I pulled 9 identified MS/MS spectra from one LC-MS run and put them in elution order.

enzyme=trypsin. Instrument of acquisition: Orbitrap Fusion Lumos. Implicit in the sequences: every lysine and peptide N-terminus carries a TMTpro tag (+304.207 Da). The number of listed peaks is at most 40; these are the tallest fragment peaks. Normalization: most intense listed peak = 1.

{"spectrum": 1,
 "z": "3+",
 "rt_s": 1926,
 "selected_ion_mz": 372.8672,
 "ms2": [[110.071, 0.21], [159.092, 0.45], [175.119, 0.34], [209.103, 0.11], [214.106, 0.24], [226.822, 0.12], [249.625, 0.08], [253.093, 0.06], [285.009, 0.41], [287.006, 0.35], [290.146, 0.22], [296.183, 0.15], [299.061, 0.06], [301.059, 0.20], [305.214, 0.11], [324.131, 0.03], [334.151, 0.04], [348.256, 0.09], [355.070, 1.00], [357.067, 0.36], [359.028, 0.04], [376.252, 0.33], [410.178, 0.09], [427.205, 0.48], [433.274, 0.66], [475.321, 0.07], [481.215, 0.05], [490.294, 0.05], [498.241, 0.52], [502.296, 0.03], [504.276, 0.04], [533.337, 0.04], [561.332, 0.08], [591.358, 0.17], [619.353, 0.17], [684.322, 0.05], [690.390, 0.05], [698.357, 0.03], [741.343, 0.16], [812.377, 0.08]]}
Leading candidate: AGWAHDR - 0.99
Ions assigned:
- 110.071: imm. H
- 159.092: imm. W
- 175.119: y(1)
- 209.103: internal AH
- 214.106: y(3)(2+)
- 249.625: y(4)(2+)
- 253.093: internal HD
- 290.146: y(2)
- 305.214: whole tag
- 324.131: internal AHD
- 334.151: y(5)-NH3(2+)
- 348.256: a(1)
- 376.252: b(1)
- 410.178: y(3)-NH3
- 427.205: y(3)
- 433.274: b(2)
- 481.215: y(4)-NH3
- 498.241: y(4)
- 591.358: a(3)
- 619.353: b(3)
- 684.322: y(5)
- 690.390: b(4)
- 741.343: y(6)

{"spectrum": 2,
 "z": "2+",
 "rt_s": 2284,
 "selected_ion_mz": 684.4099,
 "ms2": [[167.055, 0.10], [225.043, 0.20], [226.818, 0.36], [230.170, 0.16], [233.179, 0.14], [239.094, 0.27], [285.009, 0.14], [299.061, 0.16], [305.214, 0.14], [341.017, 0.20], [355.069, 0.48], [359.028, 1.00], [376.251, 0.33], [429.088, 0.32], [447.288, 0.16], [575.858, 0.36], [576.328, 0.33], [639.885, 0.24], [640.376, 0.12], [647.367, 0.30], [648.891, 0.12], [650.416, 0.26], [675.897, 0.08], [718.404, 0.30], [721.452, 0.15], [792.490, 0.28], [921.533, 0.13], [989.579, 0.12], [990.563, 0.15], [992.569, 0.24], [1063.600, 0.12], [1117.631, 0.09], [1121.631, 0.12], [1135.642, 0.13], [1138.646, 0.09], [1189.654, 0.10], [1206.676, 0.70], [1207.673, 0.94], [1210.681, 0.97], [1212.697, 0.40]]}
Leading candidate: AAEAAKQA - 0.99
Ions assigned:
- 305.214: whole tag
- 376.251: b(1)
- 447.288: b(2)
- 575.858: b(6)(2+)
- 576.328: b(3)
- 639.885: b(7)(2+)
- 647.367: b(4)
- 650.416: y(3)
- 675.897: p-NH3(2+)
- 718.404: b(5)
- 721.452: y(4)
- 792.490: y(5)
- 921.533: y(6)
- 992.569: y(7)

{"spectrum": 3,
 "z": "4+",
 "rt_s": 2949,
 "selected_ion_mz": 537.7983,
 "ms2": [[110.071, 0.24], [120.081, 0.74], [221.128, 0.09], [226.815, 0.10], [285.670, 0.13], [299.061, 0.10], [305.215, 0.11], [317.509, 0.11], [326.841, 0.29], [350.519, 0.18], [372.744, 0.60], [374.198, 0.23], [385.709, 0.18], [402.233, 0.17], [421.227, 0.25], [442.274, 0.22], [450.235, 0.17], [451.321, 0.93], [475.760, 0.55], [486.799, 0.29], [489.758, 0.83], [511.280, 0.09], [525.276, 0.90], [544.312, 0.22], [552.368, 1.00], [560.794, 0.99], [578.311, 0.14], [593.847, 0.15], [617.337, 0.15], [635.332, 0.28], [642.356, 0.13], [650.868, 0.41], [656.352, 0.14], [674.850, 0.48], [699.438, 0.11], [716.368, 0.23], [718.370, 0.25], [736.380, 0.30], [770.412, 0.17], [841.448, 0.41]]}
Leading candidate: HQAEAHAAIDTFTK - 0.99
Ions assigned:
- 110.071: imm. H
- 120.081: imm. F
- 285.670: b(2)(2+)
- 305.215: whole tag
- 326.841: b(6)(3+)
- 350.519: b(7)(3+)
- 374.198: b(8)(3+)
- 385.709: b(4)(2+)
- 421.227: b(5)(2+)
- 442.274: b(1)
- 450.235: b(10)(3+)
- 451.321: y(1)
- 489.758: b(6)(2+)
- 525.276: b(7)(2+)
- 552.368: y(2)
- 560.794: b(8)(2+)
- 617.337: b(9)(2+)
- 674.850: b(10)(2+)
- 699.438: y(3)
- 716.368: b(11)-H2O(2+)
- 770.412: b(4)
- 841.448: b(5)

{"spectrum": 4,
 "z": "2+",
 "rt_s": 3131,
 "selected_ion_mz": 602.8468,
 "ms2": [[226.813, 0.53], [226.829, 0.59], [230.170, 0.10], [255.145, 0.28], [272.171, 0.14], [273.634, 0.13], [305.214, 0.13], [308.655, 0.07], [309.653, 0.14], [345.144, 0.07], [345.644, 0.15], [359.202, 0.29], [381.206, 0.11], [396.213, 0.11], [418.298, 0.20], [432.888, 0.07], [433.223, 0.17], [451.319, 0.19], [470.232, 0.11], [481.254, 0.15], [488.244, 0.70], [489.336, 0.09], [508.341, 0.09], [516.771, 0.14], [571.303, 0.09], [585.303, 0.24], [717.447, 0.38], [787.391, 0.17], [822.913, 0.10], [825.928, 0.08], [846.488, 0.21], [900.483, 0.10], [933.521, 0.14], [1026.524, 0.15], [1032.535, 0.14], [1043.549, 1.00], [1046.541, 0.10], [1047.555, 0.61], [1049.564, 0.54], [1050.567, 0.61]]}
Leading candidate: IALDESPR - 0.99
Ions assigned:
- 255.145: y(2)-NH3
- 272.171: y(2)
- 305.214: whole tag
- 359.202: y(3)
- 418.298: b(1)
- 470.232: y(4)-H2O
- 488.244: y(4)
- 489.336: b(2)
- 717.447: b(4)
- 787.391: y(7)
- 846.488: b(5)
- 933.521: b(6)

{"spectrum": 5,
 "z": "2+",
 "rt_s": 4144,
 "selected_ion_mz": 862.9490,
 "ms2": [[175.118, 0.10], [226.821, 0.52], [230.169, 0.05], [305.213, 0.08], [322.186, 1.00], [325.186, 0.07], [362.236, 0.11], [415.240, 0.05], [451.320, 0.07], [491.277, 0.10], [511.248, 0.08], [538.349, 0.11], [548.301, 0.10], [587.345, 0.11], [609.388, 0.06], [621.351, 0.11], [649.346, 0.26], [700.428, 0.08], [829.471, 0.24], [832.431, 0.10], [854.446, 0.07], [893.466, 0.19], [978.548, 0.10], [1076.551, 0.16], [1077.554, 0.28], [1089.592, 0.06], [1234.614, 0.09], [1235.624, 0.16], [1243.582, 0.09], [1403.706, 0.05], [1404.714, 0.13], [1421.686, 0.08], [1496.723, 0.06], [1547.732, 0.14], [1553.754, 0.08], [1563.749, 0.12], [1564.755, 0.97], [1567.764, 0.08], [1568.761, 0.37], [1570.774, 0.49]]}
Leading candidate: GEGTPFPVQADFR - 0.99
Ions assigned:
- 175.118: y(1)
- 305.213: whole tag
- 322.186: y(2)
- 325.186: internal PVQ
- 362.236: b(1)
- 491.277: b(2)
- 511.248: internal PVQAD
- 548.301: b(3)
- 621.351: a(4)
- 649.346: b(4)
- 832.431: y(7)
- 893.466: b(6)
- 1076.551: y(9)
- 1089.592: b(8)
- 1234.614: y(11)
- 1403.706: b(11)
Likely also present: GPQIEPVLENVQPNSAASK, charge 3, m/z 862.82; its peaks: y(1) 451.320, y(2) 538.349, b(3) 587.345, y(3) 609.388, b(4) 700.428, b(5) 829.471, y(7) 978.548

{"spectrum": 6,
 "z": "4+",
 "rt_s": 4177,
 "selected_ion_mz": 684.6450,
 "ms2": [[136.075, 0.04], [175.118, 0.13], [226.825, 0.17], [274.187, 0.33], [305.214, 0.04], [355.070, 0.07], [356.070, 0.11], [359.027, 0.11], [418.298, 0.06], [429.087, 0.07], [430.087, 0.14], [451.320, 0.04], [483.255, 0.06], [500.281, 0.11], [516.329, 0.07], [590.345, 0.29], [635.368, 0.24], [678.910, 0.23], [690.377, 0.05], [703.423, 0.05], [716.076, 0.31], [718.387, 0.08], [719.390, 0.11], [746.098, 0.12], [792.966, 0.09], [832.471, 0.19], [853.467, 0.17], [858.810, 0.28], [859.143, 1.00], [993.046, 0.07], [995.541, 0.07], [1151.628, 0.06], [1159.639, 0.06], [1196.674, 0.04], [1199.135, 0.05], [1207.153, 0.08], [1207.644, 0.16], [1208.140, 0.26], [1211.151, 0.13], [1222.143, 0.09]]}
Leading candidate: LGDIEYREVPVEVKPEVR - 0.99
Ions assigned:
- 136.075: imm. Y
- 175.118: y(1)
- 274.187: y(2)
- 305.214: whole tag
- 418.298: b(1)
- 483.255: y(4)-NH3
- 500.281: y(4)
- 516.329: y(6)(2+)
- 590.345: b(3)
- 635.368: y(13)(3+)
- 678.910: y(9)(2+)
- 690.377: b(9)(2+)
- 703.423: b(4)
- 716.076: y(15)(3+)
- 746.098: b(14)(3+)
- 792.966: y(11)(2+)
- 832.471: b(5)
- 995.541: b(6)
- 1151.628: b(7)
- 1159.639: y(17)(2+)

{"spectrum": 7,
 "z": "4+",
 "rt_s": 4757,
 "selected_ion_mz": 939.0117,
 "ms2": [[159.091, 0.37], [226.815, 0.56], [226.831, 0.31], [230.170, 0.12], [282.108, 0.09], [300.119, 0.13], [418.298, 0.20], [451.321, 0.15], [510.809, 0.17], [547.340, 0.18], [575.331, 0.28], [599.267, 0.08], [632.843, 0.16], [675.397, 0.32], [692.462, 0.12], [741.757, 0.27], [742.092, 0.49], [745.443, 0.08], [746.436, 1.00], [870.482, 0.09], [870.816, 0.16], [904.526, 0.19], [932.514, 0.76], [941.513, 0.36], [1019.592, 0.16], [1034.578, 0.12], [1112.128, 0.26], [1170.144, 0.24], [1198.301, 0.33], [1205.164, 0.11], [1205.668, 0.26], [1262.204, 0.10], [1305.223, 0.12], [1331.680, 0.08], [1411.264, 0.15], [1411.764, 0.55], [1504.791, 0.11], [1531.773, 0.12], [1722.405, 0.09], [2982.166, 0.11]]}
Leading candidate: LEQAWPDSLADGQLIKDDEGRDQLK - 0.99
Ions assigned:
- 159.091: imm. W
- 282.108: internal PDS-H2O
- 300.119: internal PDS
- 418.298: b(1)
- 451.321: y(1)
- 510.809: y(6)(2+)
- 547.340: b(2)
- 575.331: y(7)(2+)
- 599.267: internal PDSLAD
- 632.843: y(8)(2+)
- 675.397: b(3)
- 692.462: y(3)
- 741.757: y(14)(3+)
- 742.092: y(14)(3+) isotope
- 746.436: b(4)
- 870.482: y(18)(3+)
- 870.816: y(18)(3+) isotope
- 904.526: a(5)
- 932.514: b(5)
- 1019.592: y(12)(2+)
- 1112.128: y(14)(2+)
- 1205.164: y(16)(2+)
- 1205.668: y(16)(2+) isotope
- 1305.223: y(18)(2+)
- 1411.264: y(20)(2+)

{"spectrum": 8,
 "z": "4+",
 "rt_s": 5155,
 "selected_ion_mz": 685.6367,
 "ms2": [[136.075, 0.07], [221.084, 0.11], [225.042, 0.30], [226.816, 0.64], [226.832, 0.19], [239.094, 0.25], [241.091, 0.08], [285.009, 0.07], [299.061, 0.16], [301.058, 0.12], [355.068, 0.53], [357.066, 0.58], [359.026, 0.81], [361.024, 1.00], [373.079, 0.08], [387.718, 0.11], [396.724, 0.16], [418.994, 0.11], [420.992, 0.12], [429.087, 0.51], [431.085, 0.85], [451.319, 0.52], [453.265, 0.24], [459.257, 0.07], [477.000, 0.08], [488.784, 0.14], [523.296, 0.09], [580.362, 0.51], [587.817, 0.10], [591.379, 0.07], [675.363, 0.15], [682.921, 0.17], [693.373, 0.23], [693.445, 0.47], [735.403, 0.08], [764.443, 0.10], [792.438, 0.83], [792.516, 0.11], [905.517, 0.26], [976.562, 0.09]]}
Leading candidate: VSDSVLASEIQGEAGSLVIEK - 0.90
Ions assigned:
- 451.319: y(1)
- 580.362: y(2)
- 675.363: b(4)-H2O
- 693.373: b(4)
- 693.445: y(3)
- 764.443: a(5)
- 792.438: b(5)
- 792.516: y(4)
- 905.517: b(6)
- 976.562: b(7)

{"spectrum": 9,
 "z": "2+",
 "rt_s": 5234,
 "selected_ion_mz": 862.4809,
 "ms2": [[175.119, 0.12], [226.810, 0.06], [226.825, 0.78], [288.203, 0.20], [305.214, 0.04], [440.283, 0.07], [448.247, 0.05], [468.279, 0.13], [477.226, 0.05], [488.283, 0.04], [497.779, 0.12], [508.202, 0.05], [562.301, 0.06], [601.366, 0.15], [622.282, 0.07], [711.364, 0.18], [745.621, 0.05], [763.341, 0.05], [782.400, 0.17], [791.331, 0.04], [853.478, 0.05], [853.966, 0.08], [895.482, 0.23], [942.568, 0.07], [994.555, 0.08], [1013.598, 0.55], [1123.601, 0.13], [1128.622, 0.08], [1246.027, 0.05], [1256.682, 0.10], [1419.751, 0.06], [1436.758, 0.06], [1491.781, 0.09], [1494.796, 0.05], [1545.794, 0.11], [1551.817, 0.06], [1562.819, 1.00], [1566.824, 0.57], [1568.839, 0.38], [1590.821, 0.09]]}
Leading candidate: YQDALVELAELR - 0.99
Ions assigned:
- 175.119: y(1)
- 288.203: y(2)
- 305.214: whole tag
- 440.283: a(1)
- 468.279: b(1)
- 488.283: y(4)
- 601.366: y(5)
- 711.364: b(3)
- 782.400: b(4)
- 853.478: p-H2O(2+)
- 853.966: p-NH3(2+)
- 895.482: b(5)
- 942.568: y(8)
- 994.555: b(6)
- 1013.598: y(9)
- 1123.601: b(7)
- 1128.622: y(10)
- 1256.682: y(11)
- 1436.758: b(10)